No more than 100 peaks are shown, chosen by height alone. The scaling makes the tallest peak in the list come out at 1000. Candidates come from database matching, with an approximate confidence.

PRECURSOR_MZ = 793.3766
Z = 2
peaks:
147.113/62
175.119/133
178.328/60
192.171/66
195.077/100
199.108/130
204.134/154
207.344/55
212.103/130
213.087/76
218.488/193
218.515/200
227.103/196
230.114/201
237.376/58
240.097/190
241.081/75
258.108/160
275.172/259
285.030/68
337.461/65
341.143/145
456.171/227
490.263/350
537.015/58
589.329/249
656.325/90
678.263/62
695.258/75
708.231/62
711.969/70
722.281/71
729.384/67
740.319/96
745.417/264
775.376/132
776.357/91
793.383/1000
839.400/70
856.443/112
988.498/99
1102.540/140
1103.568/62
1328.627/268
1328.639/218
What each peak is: y(1) = 147.113, y(2) = 204.134, y(3) = 275.172, y(5) = 490.263, y(6) = 589.329, y(8) = 745.417, y(10) = 988.498, y(11) = 1102.540, y(13) = 1328.639, b(2) = 258.108, y(9)-NH3 = 856.443, b(2)-H2O = 240.097, b(2)-NH3 = 241.081, b(6)-H2O = 695.258, a(2) = 230.114, internal-EP-CO = 199.108, internal-EP = 227.103, internal-PEN = 341.143, internal-PEND = 456.171
First choice: QEPENDQGVVSQAGK (0.99)
Calculated monoisotopic mass: 1584.7380 Da
Precursor mass error: +0.4 ppm
Share of listed intensity explained: 49%
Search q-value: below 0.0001
Protein: Death-inducer obliterator 1 (DIDO1, Q9BTC0)
Position in protein: 217-231
Species: Homo sapiens
Observed mass: 1584.739 Da
Order not fixed by the main ion series: Q1-E2, P3-E4, D6-Q7, G8-V9, S11-Q12

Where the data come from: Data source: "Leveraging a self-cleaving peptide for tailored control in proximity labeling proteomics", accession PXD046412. Species of origin: Homo sapiens. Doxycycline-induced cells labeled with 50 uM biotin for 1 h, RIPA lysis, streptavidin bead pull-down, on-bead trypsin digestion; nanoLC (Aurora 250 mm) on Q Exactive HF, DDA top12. Conditions of this sample: material: cells; extract: streptavidin pull-down of biotinylated proteins. Proteolysis: trypsin. Instrument of acquisition: Q Exactive HF. Charge deconvolution was applied to those fragments whose charge was readable.